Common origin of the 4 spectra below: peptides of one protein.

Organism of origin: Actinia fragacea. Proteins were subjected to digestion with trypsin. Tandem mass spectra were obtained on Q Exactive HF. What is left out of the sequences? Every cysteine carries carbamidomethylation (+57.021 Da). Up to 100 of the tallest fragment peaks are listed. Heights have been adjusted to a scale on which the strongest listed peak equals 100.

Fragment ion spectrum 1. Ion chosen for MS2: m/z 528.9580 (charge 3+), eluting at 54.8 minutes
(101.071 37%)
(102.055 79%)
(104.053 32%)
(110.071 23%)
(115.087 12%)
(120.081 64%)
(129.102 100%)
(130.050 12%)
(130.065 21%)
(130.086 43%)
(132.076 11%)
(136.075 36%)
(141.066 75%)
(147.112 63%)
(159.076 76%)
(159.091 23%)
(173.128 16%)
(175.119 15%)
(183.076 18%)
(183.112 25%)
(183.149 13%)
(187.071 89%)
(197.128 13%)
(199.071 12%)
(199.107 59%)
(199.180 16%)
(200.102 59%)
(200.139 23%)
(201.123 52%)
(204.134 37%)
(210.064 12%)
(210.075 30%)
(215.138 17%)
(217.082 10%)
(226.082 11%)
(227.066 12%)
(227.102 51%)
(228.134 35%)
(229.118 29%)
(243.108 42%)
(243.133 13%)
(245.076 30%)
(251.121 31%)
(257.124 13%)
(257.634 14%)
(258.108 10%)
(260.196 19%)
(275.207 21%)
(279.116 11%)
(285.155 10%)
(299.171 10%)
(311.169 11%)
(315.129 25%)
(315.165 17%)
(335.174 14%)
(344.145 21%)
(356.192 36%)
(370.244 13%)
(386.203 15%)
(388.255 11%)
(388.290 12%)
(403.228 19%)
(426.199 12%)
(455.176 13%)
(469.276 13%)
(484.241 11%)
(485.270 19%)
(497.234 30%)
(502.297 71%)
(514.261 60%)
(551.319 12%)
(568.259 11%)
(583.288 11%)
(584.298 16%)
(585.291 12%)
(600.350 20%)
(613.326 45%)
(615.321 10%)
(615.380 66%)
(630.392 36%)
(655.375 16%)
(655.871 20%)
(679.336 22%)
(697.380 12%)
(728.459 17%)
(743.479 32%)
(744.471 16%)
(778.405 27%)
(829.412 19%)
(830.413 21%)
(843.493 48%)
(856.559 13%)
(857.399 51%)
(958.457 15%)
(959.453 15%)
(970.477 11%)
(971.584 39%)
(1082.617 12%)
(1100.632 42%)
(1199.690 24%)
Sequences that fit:
1. KADAQVEDLLNQLK - 99%
Annotation:
129.102  y1-18
102.055  immonium E
502.297  y4
615.380  y5
147.112  y1
514.261  b5
857.399  b8
843.493  y7
613.326  b6
130.086  y1-17
101.071  immonium Q
356.192  internal-LNQ
497.234  b5-17
315.129  internal-DAQ
183.112  b2-17
200.139  b2
344.145  internal-VED
485.270  y4-17
260.196  y2
315.165  b3
728.459  y6
386.203  b4
257.634  b5^2+
469.276  internal-LLNQ
370.244  y3-18
388.255  y3
970.477  b9
299.171  internal-AQV
258.108  internal-ADA

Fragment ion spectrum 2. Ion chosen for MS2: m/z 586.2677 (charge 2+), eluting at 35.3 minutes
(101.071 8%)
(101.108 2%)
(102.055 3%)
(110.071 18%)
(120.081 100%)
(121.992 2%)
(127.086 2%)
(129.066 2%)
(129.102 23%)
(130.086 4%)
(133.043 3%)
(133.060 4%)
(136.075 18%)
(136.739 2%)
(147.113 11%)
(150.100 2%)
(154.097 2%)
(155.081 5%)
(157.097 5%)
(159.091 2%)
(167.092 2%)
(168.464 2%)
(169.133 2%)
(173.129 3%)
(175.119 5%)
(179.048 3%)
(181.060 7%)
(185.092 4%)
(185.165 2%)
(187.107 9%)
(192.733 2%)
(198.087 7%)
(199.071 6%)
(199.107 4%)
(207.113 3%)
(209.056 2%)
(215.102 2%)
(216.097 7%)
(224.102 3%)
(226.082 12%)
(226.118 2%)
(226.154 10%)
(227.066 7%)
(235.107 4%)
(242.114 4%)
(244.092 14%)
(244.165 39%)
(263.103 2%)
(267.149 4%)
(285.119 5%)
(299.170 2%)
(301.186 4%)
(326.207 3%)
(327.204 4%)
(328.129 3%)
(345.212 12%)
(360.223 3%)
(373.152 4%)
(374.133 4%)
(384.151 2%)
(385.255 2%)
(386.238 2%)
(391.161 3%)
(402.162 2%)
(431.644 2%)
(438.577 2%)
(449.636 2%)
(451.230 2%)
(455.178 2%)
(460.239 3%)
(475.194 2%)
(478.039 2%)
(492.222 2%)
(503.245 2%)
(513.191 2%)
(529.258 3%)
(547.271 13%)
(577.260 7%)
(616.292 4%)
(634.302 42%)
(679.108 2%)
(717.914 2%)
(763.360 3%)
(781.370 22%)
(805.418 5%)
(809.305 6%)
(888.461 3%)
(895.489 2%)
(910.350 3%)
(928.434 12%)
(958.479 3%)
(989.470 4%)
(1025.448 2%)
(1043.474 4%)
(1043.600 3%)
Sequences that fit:
1. QDFFSSDTPK - 99%
Annotation:
120.081  immonium F
634.302  y6
244.165  y2
129.102  y1-18
781.370  y7
244.092  b2
547.271  y5
345.212  y3
226.082  b2-18
928.434  y8
147.113  y1
226.154  y2-18
101.071  a1
227.066  b2-17
577.260  prec-18^2+
216.097  a2
809.305  b7-18
130.086  y1-17
1043.474  y9
374.133  b3-17
373.152  b3-18
199.107  internal-TP
616.292  y6-18
327.204  y3-18
235.107  internal-FS
207.113  internal-FS-28
460.239  y4
910.350  b8-18
529.258  y5-18
391.161  b3
763.360  y7-18
1025.448  y9-18
263.103  internal-DF
101.108  immonium K

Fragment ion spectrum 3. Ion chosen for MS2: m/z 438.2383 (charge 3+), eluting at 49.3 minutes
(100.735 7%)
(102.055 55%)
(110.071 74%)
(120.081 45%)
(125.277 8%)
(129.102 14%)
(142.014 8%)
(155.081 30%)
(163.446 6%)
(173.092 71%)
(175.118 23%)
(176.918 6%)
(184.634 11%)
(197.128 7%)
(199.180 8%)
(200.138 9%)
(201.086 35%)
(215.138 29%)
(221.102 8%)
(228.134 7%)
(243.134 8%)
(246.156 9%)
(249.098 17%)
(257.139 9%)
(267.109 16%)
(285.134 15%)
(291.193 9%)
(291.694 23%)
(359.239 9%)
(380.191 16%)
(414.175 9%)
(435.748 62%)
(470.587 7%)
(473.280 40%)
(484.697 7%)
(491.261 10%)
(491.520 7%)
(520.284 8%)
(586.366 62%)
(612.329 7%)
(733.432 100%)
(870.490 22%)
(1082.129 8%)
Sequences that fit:
1. AELEHFLNLAR - 99%
Annotation:
733.432  y6
110.071  immonium H
173.092  a2
435.748  y7^2+
586.366  y5
102.055  immonium E
120.081  immonium F
473.280  y4
201.086  b2
215.138  internal-EL-28
175.118  y1
870.490  y7
249.098  internal-EH-18
267.109  internal-EH
380.191  internal-LEH
285.134  internal-HF
491.261  y8-18^2+
246.156  y2
257.139  internal-HF-28
200.138  internal-LN-28
359.239  y3
414.175  internal-EHF
243.134  internal-EL
228.134  internal-LN
612.329  y10-18^2+

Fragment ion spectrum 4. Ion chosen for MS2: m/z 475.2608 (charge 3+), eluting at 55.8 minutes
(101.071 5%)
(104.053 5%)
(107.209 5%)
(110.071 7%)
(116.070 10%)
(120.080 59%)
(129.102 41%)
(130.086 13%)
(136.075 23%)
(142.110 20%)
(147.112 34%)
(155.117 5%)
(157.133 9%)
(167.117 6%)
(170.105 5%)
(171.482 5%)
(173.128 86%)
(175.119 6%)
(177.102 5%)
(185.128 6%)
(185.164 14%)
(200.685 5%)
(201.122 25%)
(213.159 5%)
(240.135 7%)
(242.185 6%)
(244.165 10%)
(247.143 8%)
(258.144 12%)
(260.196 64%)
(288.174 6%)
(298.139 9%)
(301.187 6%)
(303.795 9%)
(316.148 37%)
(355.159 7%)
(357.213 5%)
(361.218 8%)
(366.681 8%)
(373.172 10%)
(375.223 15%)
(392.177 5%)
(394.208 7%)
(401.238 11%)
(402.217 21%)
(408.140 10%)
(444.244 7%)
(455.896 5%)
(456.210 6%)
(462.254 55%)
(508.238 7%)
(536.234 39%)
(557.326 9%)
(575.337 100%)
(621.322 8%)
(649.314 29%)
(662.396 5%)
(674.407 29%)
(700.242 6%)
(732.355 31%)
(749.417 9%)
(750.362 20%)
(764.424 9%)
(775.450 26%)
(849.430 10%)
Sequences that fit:
1. KEDYLTVLSDLK - 99%
Annotation:
575.337  y5
173.128  internal-TV-28
260.196  y2
462.254  y4
129.102  y1-18
536.234  b4
316.148  internal-LSD
147.112  y1
732.355  b6-18
649.314  b5
674.407  y6
775.450  y7
201.122  internal-TV
136.075  immonium Y
750.362  b6
375.223  y3
185.164  internal-VL-28
130.086  y1-17
258.144  b2
401.238  internal-TVLS
849.430  b7
373.172  b3
408.140  internal-EDY
298.139  internal-LSD-18
557.326  y5-18
366.681  b6-18^2+
621.322  a5
444.244  y4-18
240.135  b2-18
508.238  a4
355.159  b3-18
242.185  y2-18
288.174  y5^2+
392.177  internal-DYL
213.159  internal-VL
357.213  y3-18

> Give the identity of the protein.
Major antigen-like (LOC116302485, A0A6P8ILG1, Actinia tenebrosa).